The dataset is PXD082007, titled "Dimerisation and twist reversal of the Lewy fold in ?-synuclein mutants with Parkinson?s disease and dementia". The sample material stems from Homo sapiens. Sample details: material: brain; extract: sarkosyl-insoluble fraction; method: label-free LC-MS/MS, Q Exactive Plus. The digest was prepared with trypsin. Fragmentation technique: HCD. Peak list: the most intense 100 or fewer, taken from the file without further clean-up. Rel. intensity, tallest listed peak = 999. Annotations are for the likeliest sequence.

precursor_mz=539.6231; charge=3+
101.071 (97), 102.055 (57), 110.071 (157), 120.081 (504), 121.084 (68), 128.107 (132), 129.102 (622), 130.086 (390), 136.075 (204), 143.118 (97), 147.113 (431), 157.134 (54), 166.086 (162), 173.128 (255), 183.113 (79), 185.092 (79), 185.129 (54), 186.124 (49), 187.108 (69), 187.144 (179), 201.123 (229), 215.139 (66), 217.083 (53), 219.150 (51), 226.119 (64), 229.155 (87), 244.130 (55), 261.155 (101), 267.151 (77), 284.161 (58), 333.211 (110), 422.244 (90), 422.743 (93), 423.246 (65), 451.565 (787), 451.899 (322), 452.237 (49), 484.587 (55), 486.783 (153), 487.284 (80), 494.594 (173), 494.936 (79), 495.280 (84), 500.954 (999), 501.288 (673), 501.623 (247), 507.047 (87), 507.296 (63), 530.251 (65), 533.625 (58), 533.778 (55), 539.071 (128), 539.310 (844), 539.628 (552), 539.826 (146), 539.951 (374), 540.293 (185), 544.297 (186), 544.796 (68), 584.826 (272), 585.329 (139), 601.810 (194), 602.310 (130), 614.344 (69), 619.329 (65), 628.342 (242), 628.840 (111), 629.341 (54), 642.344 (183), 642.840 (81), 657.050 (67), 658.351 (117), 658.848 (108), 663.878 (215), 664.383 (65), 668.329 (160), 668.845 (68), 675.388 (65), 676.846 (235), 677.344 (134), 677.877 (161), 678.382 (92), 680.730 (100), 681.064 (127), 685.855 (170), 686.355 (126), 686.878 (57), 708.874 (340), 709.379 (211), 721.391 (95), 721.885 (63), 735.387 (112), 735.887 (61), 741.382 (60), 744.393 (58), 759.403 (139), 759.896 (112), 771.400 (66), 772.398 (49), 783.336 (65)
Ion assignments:
ion	m/z
imm. Q	101.071
y1-H2O	129.102
y1-NH3	130.086
y1	147.113
a2	173.128
b2-H2O	183.113
b2	201.123
y2-NH3	244.130
y2	261.155
b3-H2O	284.161
y9^2	486.783
y9^2 iso1	487.284
y5-NH3	530.251
p-H2O^3	533.625
p^3	539.628
y10^2	544.297
y10^2 iso1	544.796
y11^2	601.810
y11^2 iso1	602.310
y6-H2O	628.342
y6-H2O iso1	629.341
y12^2	658.351
y12^2 iso1	658.848
y13^2	708.874
y13^2 iso1	709.379
y14^2	759.403
Possible peptides: {"VTTLDN[Deamidated]GLRVASQNK": 0.98}
PTMs: deamidation on N6 | Monoisotopic mass: 1615.8529 Da | Mass error: -3.4 ppm | Intensity explained: 30%